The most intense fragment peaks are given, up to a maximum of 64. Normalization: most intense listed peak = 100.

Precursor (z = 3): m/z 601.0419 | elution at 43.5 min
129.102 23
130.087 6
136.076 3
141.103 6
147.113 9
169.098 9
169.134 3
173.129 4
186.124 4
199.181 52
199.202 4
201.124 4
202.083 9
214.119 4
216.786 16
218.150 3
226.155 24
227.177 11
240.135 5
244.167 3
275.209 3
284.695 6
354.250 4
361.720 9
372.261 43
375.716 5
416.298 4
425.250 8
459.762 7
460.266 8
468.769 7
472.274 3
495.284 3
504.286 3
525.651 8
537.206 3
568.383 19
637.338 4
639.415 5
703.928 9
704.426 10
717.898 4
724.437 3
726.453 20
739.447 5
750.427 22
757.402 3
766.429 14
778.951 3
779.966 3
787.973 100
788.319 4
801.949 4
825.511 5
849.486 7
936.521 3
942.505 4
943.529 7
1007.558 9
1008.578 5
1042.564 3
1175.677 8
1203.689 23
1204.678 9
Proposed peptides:
1. LIPAPRGTGIVSAPVPKK [high]
PTMs: none | Theoretical neutral mass: 1800.0985 Da | Precursor error: +3.0 ppm | Backbone bonds with an ion: 9 of 17 | Stretches of unproven order: P5-V11, P14-V15
Assignments: 147.113 is y1+, 275.209 is y2+, 372.261 is y3+, 568.383 is y5+, 284.695 is y5++, 639.415 is y6+, 726.453 is y7+, 703.928 is y14++, 739.447 is y15++, 787.973 is y16++, 525.651 is y16+++, 227.177 is b2+, 129.102 is y1-H2O+, 130.087 is y1-NH3+, 354.250 is y3-H2O+, 199.181 is a2+, 141.103 is int. PA-CO, 169.098 is int. PA, 226.155 is int. PK, 704.426 is y14++ isotope

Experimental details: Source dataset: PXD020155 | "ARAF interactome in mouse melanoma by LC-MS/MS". Source organism: Mus musculus. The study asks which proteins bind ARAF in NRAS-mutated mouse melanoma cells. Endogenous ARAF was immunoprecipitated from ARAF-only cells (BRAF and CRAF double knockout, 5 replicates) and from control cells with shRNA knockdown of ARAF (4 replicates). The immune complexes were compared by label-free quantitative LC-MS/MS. The sample: strain: NRAS-mutated mouse melanoma cells; material: cultured melanoma cells; medium: HAM F-12 with 10% fetal bovine serum; extract: anti-ARAF immunoprecipitation, on-bead tryptic digest. Protease for the digest: trypsin. Instrument and fragmentation method: Q Exactive HF-X, HCD.